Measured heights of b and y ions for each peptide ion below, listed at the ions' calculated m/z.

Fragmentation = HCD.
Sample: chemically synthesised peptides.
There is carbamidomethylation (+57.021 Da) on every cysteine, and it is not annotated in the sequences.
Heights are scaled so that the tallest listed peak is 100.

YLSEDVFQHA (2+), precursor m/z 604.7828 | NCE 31
227.1139, 37 y2+ | 277.1547, 29 b2+ | 355.1725, 9 y3+ | 364.1867, 4 b3+ | 502.2408, 18 y4+ |
601.3093, 12 y5+ | 716.3362, 19 y6+ | 845.3788, 13 y7+ | 932.4108, 100 y8+ | 1045.4949, 10 y9+

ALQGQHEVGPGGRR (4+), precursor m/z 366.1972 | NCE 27
175.1190, 18 y1+ | 185.1284, 29 b2+ | 271.6615, 24 y5++ | 300.1722, 47 y6++ | 322.1739, 59 y9+++ |
349.7065, 71 y7++ | 383.8672, 76 y11+++ | 414.2278, 88 y8++ | 426.5534, 18 y12+++ | 445.2630, 6 y4+ |
464.2481, 18 y13+++ | 482.7572, 100 y9++ | 542.3157, 12 y5+ | 546.7865, 18 y10++ | 575.2972, 82 y11++ |
599.3372, 12 y6+ | 639.3265, 18 y12++

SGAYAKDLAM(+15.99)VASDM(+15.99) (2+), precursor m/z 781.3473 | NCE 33
145.0608, 7 b2+ | 166.0532, 100 y1+ | 216.0979, 18 b3+ | 281.0802, 66 y2+ | 368.1122, 47 y3+ |
379.1612, 7 b4+ | 439.1493, 23 y4+ | 439.2243, 4 b9++ | 450.1983, 11 b5+ | 512.7421, 26 b10++ |
538.2177, 8 y5+ | 562.2762, 4 b11++ | 578.2933, 5 b6+ | 597.7948, 2 b12++ | 685.2531, 2 y6+ |
693.3203, 15 b7+ | 756.2903, 2 y7+ | 806.4043, 15 b8+ | 877.4414, 25 b9+ | 1024.4768, 26 b10+ |
1112.4962, 3 y10+ | 1123.5452, 11 b11+ | 1183.5333, 2 y11+ | 1194.5823, 9 b12+ | 1396.6414, 3 b14+

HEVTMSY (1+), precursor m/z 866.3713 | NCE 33
182.0812, 1 y1+ | 267.1088, 100 b2+ | 269.1132, 6 y2+ | 366.1772, 42 b3+ | 400.1537, 1 y3+ |
467.2249, 20 b4+ | 598.2654, 12 b5+ | 685.2974, 9 b6+

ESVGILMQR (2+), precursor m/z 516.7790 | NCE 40
175.1190, 38 y1+ | 217.0819, 15 b2+ | 303.1775, 15 y2+ | 434.2180, 39 y3+ | 547.3021, 97 y4+ |
660.3862, 20 y5+ | 717.4076, 100 y6+ | 816.4760, 18 y7+ | 903.5081, 5 y8+

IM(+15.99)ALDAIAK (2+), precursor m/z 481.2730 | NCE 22
218.1499, 4 y2+ | 261.1267, 26 b2+ | 332.1638, 7 b3+ | 402.2711, 4 y4+ | 424.7310, 22 y8++ |
517.2980, 7 y5+ | 630.3821, 15 y6+ | 701.4192, 100 y7+ | 848.4546, 26 y8+

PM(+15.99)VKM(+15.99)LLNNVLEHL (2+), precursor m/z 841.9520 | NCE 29
132.1019, 11 y1+ | 245.0954, 55 b2+ | 269.1608, 100 y2+ | 344.1638, 25 b3+ | 398.2034, 27 y3+ |
472.2588, 19 b4+ | 511.2875, 25 y4+ | 537.2777, 14 b9++ | 610.3559, 14 y5+ | 707.8752, 10 b12++ |
719.9080, 12 y12++ | 724.3988, 15 y6+ | 732.3783, 10 b6+ | 776.4047, 37 b13++ | 838.4418, 16 y7+ |
951.5258, 21 y8+ | 1064.6099, 15 y9+ | 1172.6166, 11 b10+ | 1211.6453, 19 y10+ | 1339.7402, 10 y11+ |
1414.7433, 23 b12+ | 1438.8086, 14 y12+

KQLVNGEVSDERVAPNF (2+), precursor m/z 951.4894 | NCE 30
166.0863, 14 y1+ | 257.1608, 21 b2+ | 280.1292, 14 y2+ | 370.2449, 43 b3+ | 377.1819, 79 y3+ |
448.2191, 14 y4+ | 469.3133, 50 b4+ | 583.3562, 14 b5+ | 678.3493, 7 b12++ | 703.3886, 21 y6+ |
763.4021, 36 b14++ | 769.4203, 21 b7+ | 832.4312, 100 y7+ | 868.4887, 21 b8+ | 868.9500, 21 b16++ |
887.4420, 7 y16++ | 947.4581, 14 y8+ | 1034.4901, 57 y9+ | 1070.5476, 21 b10+ | 1133.5586, 50 y10+ |
1262.6012, 14 y11+ | 1319.6227, 50 y12+ | 1433.6655, 50 y13+

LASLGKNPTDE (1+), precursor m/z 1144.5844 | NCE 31
185.1284, 4 b2+ | 263.0874, 1 y2+ | 272.1605, 17 b3+ | 364.1351, 2 y3+ | 385.2445, 7 b4+ |
442.2660, 10 b5+ | 461.1878, 26 y4+ | 570.3610, 26 b6+ | 575.2308, 15 y5+ | 684.4039, 100 b7+ |
703.3257, 10 y6+ | 760.3472, 17 y7+ | 781.4567, 4 b8+ | 873.4312, 9 y8+ | 882.5043, 5 b9+ |
960.4633, 9 y9+ | 997.5313, 13 b10+ | 1031.5004, 3 y10+

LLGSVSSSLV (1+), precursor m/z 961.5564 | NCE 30
227.1754, 98 b2+ | 231.1703, 36 y2+ | 284.1969, 48 b3+ | 318.2024, 15 y3+ | 371.2289, 100 b4+ |
405.2344, 10 y4+ | 470.2973, 61 b5+ | 492.2664, 51 y5+ | 557.3293, 51 b6+ | 591.3348, 57 y6+ |
644.3614, 20 b7+ | 678.3668, 15 y7+ | 731.3934, 43 b8+ | 735.3883, 36 y8+ | 844.4775, 20 b9+ |
848.4724, 11 y9+

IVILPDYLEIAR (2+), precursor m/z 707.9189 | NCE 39
175.1190, 18 y1+ | 213.1598, 100 b2+ | 246.1561, 4 y2+ | 326.2438, 22 b3+ | 359.2401, 11 y3+ |
488.2827, 7 y4+ | 488.7585, 6 y8++ | 601.3668, 7 y5+ | 764.4301, 50 y6+ | 879.4570, 15 y7+ |
976.5098, 90 y8+ | 1089.5939, 17 y9+ | 1202.6780, 21 y10+ | 1301.7463, 1 y11+

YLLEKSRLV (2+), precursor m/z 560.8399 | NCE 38
118.0863, 2 y1+ | 277.1547, 37 b2+ | 301.7029, 4 y5++ | 366.2242, 4 y6++ | 387.2714, 3 y3+ |
390.2387, 3 b3+ | 422.7662, 10 y7++ | 445.7584, 2 b7++ | 474.3035, 25 y4+ | 479.3082, 6 y8++ |
602.3984, 57 y5+ | 731.4410, 77 y6+ | 844.5251, 100 y7+ | 957.6091, 14 y8+

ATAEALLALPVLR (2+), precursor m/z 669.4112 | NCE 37
173.0921, 25 b2+ | 175.1190, 27 y1+ | 244.1292, 8 b3+ | 288.2030, 5 y2+ | 373.1718, 22 b4+ |
387.2714, 2 y3+ | 444.2089, 14 b5+ | 484.3242, 62 y4+ | 557.2930, 8 b6+ | 597.4083, 46 y5+ |
668.4454, 100 y6+ | 670.3770, 3 b7+ | 781.5294, 90 y7+ | 894.6135, 47 y8+ | 965.6506, 35 y9+ |
1094.6932, 11 y10+ | 1165.7303, 7 y11+

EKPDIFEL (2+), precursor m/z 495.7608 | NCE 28
132.1019, 100 y1+ | 258.1448, 7 b2+ | 261.1445, 9 y2+ | 408.2129, 6 y3+ | 470.2245, 2 b4+ |
583.3086, 25 b5+ | 730.3770, 23 b6+ | 733.3767, 12 y6+ | 859.4196, 27 b7+